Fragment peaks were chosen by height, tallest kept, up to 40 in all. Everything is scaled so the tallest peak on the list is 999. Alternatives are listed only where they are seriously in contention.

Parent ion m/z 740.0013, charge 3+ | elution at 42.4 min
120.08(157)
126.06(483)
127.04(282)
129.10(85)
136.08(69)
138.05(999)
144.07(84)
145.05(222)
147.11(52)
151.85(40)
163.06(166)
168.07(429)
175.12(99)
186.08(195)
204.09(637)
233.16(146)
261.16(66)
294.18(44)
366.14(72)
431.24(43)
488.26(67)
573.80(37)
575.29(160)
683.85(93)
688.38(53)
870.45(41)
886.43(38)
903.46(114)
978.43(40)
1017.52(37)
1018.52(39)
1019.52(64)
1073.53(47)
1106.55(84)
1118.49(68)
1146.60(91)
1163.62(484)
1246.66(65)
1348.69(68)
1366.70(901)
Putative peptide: IFTN[+1054.3700]ISGHFK
Match probability: 90%
PTMs: an N-glycan of composition HexNAc2Hex4 on N4
Chemical formula: C95H148N16O44
Mass error: -0.7 ppm
Cleavages seen: 7 of 9
Source protein: Mucin-2 (Fcgbpl1, E9PVG8)
Protein positions: 649-658
Measured neutral mass: 2216.982 Da
Peak assignments:
147.11,y1
294.18,y2
431.24,y3
488.26,y4
575.29,y5
688.38,y6
903.46,y8
261.16,b2
870.45,b8
1017.52,b9
129.10,y1-H2O
886.43,y8-NH3
233.16,a2
138.05,HexNAc fragment
144.07,HexNAc fragment
168.07,HexNAc-2H2O
186.08,HexNAc-H2O
204.09,HexNAc
366.14,HexHexNAc
683.85,Y1++
1163.62,Y0
1366.70,Y1
120.08,immonium F
1018.52,b9 iso1

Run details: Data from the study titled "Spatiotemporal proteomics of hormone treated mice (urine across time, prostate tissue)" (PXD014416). Biological source: Mus musculus. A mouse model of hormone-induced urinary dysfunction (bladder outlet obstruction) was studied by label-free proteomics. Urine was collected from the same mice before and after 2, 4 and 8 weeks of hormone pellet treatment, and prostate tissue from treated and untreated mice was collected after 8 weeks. Recorded for this sample: material: prostate; treatment: untreated; time: 8 weeks. Peptides were produced with trypsin as the protease. Spectra from Q Exactive, fragmentation method HCD.